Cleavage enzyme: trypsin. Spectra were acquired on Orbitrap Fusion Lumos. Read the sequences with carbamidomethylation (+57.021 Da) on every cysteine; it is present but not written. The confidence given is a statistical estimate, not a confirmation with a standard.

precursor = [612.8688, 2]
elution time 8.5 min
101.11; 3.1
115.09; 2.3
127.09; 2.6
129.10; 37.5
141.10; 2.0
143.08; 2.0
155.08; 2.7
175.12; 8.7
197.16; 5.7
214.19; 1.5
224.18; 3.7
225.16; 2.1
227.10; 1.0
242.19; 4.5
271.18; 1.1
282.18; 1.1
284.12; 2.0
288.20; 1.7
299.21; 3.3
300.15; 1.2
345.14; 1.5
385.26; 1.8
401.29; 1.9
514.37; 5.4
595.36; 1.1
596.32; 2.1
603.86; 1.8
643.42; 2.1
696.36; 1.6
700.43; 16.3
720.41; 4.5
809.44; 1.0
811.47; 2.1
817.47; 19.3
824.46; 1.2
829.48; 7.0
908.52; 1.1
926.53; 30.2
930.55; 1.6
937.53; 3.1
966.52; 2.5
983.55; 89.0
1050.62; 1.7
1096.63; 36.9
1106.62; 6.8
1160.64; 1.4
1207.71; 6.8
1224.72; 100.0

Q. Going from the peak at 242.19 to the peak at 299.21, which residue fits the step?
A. Gap of 57.02 observed, consistent with residue mass 57.02 for glycine (G).

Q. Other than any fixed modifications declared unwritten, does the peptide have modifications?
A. No, nothing to report.

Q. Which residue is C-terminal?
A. The residue is arginine (R).

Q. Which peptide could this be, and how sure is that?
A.
1. KLGPEGELLIR - 0.99

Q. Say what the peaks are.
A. a1 (101.11), int GP-CO (127.09), int GP (155.08), y1 (175.12), a2 (214.19), b2-H2O (224.18), b2-NH3 (225.16), int PE (227.10), b2 (242.19), y2-NH3 (271.18), int GPE (284.12), y2 (288.20), b3 (299.21), int GEL (300.15), y3 (401.29), y4 (514.37), p-H2O++ (603.86), y6 (700.43), y7-H2O (811.47), y7 (829.48), y8-H2O (908.52), y8 (926.53), b9 (937.53), y9-NH3 (966.52), y9 (983.55), b10 (1050.62), y10 (1096.63), p (1224.72)

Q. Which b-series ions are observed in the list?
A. b2, b3, b9 and b10.

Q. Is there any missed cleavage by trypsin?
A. The number of missed sites is 1: after K1.

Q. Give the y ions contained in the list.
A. y1, y2, y3, y4, y6, y7, y8, y9 and y10.

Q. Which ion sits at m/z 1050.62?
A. Identity of m/z 1050.62: b10 - the first 10 residues (KLGPEGELLI), charge 1+.